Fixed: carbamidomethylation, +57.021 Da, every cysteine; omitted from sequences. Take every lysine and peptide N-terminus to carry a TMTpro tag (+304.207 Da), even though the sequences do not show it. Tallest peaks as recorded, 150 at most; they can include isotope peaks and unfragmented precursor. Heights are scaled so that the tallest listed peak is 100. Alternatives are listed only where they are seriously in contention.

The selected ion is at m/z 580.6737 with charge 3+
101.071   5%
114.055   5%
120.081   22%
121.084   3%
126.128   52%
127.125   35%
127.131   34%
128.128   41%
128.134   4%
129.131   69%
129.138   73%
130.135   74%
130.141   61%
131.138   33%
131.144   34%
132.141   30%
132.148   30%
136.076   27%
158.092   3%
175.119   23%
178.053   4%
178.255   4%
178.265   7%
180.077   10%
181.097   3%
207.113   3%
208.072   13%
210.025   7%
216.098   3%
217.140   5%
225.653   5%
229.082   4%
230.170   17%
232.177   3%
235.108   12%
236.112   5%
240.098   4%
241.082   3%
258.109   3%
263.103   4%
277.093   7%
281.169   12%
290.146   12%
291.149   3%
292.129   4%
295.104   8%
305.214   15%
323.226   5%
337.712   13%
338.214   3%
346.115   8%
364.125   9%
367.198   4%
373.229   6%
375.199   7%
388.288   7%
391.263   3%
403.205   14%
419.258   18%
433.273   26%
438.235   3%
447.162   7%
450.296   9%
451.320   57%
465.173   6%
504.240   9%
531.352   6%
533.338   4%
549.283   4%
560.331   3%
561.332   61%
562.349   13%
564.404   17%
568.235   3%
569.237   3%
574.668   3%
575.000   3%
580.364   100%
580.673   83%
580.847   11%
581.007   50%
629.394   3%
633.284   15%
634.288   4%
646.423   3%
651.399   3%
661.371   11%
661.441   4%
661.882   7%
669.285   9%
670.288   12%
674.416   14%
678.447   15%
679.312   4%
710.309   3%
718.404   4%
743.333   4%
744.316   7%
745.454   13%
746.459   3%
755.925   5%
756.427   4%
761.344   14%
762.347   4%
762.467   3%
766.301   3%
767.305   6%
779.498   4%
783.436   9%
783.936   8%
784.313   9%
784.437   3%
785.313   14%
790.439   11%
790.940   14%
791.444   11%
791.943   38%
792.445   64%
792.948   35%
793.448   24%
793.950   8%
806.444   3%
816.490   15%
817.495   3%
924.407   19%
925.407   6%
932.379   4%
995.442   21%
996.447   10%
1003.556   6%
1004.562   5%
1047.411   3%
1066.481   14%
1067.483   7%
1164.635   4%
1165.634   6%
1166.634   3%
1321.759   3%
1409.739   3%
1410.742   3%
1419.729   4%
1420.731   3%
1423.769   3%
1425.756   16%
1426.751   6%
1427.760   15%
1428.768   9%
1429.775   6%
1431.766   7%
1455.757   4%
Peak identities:
175.119,y(1)
403.205,y(4)
679.312,y(6)
1321.759,y(9)
419.258,b(1)
629.394,b(3)
531.352,b(4)(2+)
158.092,y(1)-17
391.263,a(1)
574.668,p-18(3+)
580.673,p(3+)
120.081,immonium F
305.214,whole tag
126.128,reporter
127.125,reporter
127.131,reporter
128.128,reporter
128.134,reporter
129.131,reporter
129.138,reporter
130.135,reporter
130.141,reporter
131.138,reporter
131.144,reporter
132.141,reporter
132.148,reporter
121.084,immonium F iso1
575.000,p-18(3+) iso1
581.007,p(3+) iso1
Potential peptides:
- NPIKFEGGNR, probability 0.90
PTMs: only the fixed ones; Calculated monoisotopic mass: 1738.9975 Da; Precursor mass error: +1.0 ppm; Bond coverage: 5 of 9; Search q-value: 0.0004; Protein match: Protein disulfide-isomerase A4 (Pdia4, P08003); Neutral mass: 1738.999 Da

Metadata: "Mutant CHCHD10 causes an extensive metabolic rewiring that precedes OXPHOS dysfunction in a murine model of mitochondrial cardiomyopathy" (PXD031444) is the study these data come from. The sample originates from Mus musculus. Sample details: material: heart. The digest was prepared with trypsin. Note that the data were acquired on Orbitrap Fusion Lumos with HCD fragmentation.